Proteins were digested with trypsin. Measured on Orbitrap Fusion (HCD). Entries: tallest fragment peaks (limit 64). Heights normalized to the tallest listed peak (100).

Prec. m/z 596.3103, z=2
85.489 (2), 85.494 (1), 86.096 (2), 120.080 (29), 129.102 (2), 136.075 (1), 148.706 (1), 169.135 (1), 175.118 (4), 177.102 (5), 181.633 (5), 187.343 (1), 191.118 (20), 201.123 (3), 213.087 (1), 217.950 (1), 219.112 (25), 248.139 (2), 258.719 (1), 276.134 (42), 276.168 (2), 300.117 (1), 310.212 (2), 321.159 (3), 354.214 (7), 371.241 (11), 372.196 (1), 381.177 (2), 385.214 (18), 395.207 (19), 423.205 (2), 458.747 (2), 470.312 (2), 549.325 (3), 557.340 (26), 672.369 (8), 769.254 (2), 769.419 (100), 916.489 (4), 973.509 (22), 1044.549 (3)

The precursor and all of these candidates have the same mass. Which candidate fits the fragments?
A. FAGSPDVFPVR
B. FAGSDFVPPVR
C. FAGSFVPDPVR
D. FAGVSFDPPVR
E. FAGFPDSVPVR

(E)

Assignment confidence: high, 99%
Peak assignments: y7 at 769.42; b3 at 276.13; Imm-F at 120.08; y5 at 557.34; b2 at 219.11; y9 at 973.51; a2 at 191.12; a4 at 395.21; y7^2 at 385.21; y3 at 371.24; y6 at 672.37; y3-NH3 at 354.21; y8 at 916.49; y1 at 175.12; y10 at 1044.55; y8^2 at 458.75; a3 at 248.14; y4 at 470.31; b4 at 423.21; PD internal at 213.09; PDS internal at 300.12